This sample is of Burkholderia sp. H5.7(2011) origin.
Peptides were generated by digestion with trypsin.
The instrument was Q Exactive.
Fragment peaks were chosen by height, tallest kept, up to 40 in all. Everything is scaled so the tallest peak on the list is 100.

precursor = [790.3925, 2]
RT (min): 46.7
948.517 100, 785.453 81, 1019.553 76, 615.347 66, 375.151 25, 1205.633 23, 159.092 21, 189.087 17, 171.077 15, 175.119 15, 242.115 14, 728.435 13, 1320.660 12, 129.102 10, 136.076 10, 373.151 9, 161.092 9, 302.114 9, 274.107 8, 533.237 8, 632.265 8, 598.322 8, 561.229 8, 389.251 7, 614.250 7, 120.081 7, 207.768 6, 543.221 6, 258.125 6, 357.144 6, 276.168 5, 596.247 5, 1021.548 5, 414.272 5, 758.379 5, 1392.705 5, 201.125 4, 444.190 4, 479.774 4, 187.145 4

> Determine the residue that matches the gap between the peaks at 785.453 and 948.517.
That is a gap of 163.064, so it matches tyrosine (Y) (residue mass 163.063).

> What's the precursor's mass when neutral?
The expression (m/z − 1.00728) × 2 evaluates to 1578.770 Da.

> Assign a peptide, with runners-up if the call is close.
TSADWAYGLPELTR (99%)

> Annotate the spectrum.
y_8 (948.52), y_7 (785.45), y_9 (1019.55), y_5 (615.35), b_4 (375.15), y_10 (1205.63), Imm-W (159.09), b_2 (189.09), b_2-H2O (171.08), y_1 (175.12), b_3-H2O (242.12), y_6 (728.44), y_11 (1320.66), Imm-Y (136.08), internal ADW (373.15), a_2 (161.09), internal DW (302.11), a_5 (533.24), b_6 (632.27), y_5-NH3 (598.32), b_5 (561.23), y_3 (389.25), b_5-H2O (543.22), internal WA (258.13), b_4-H2O (357.14), y_2 (276.17), internal ADWA (444.19)

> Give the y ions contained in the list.
y1, y2, y3, y5, y6, y7, y8, y9, y10 and y11.

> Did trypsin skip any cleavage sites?
It has none.